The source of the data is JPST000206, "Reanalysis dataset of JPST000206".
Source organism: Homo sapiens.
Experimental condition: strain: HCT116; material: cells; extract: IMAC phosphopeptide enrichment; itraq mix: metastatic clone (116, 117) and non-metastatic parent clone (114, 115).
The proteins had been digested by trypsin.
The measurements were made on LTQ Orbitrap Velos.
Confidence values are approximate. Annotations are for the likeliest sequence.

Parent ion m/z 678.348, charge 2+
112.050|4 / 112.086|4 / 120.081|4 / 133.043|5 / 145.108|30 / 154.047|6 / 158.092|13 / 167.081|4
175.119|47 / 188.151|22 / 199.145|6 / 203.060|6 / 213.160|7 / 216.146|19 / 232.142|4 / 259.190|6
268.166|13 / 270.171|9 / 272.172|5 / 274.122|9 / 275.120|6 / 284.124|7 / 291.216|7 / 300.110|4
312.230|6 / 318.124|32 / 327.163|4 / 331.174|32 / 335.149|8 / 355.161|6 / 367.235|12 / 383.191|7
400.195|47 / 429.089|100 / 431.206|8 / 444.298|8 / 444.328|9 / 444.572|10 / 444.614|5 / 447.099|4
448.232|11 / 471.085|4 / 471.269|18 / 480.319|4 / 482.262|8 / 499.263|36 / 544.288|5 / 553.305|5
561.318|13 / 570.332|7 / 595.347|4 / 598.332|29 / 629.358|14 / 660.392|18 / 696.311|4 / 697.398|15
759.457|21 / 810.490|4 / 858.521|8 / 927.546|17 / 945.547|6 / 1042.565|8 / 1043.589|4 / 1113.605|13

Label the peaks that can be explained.
y1 +R = 175.12, y2 +C[Carbamidomethyl] = 335.15, y3 +L = 448.23, y4 +L = 561.32, y5 +V = 660.39, y6 +V = 759.46, y7 +V = 858.52, b1 +[iTRAQ4plex]-A = 216.15, b2 +D = 331.17, b5 +S[Phospho]VV = 696.31, y1-17 = 158.09, y2-17 = 318.12, y3-17 = 431.21, y4-17 = 544.29, y8-98 = 927.55, y9-98 = 1042.57, b3-98 = 400.20, b4-98 = 499.26, b5-98 = 598.33, b6-98 = 697.40, b7-98 = 810.49, a1 = 188.15, p-98^2 = 629.36, int. VV = 199.15, int. VL = 213.16, int. LC[Carbamidomethyl] = 274.12, int. VVL = 312.23, imm(R-17) = 112.09, imm(C(cam)) = 133.04, tag ion = 145.11

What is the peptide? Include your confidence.
[iTRAQ4plex]-ADS[Phospho]VVVLLC[Carbamidomethyl]R
Match probability: 0.99

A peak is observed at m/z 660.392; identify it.
The signal at m/z 660.392 is annotated y5: the last 5 residues (VLLCR), charge 1+.

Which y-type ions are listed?
y1, y2, y3, y4, y5, y6 and y7.